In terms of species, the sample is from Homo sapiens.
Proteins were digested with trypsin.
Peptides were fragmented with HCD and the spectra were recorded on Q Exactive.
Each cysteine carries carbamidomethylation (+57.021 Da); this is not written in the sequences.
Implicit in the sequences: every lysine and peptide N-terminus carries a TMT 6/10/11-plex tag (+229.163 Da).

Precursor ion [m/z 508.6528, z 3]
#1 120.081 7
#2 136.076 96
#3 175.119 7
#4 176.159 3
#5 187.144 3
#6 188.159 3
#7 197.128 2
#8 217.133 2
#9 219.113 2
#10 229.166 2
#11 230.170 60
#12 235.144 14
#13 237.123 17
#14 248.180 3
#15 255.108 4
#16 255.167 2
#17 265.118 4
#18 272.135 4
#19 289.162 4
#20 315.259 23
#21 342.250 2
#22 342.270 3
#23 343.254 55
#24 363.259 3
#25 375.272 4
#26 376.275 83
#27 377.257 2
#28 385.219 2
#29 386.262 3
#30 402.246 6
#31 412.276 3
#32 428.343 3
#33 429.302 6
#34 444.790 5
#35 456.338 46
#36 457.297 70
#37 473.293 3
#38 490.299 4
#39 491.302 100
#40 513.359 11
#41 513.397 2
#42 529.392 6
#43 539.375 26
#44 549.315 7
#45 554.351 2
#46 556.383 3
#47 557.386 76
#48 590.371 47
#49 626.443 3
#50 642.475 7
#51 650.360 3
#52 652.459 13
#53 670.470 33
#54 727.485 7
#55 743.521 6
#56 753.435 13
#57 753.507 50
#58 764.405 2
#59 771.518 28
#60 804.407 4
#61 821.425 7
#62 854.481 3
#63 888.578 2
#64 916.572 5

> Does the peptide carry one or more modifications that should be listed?
No reportable modification.

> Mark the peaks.
376.275: y1, 491.302: y2, 590.371: y3, 753.435: y4, 854.481: y5, 343.254: b1, 456.338: b2, 557.386: b3, 670.470: b4, 771.518: b5, 473.293: y2-H2O, 539.375: b3-H2O, 652.459: b4-H2O, 753.507: b5-H2O, 916.572: b6-H2O, 315.259: a1, 428.343: a2, 529.392: a3, 642.475: a4, 743.521: a5, 237.123: internal TY-CO, 265.118: internal TY, 136.076: Imm-Y, 230.170: cleaved tag

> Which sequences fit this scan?
ILTLTYVDK - 0.99
Another precursor seems to contribute: LNPFGNTFLNR [z=3] - 175.119: y1, 289.162: y2, 402.246: y3, 457.297: b2, 549.315: y4, 554.351: b3, 650.360: y5, 764.405: y6, 821.425: y7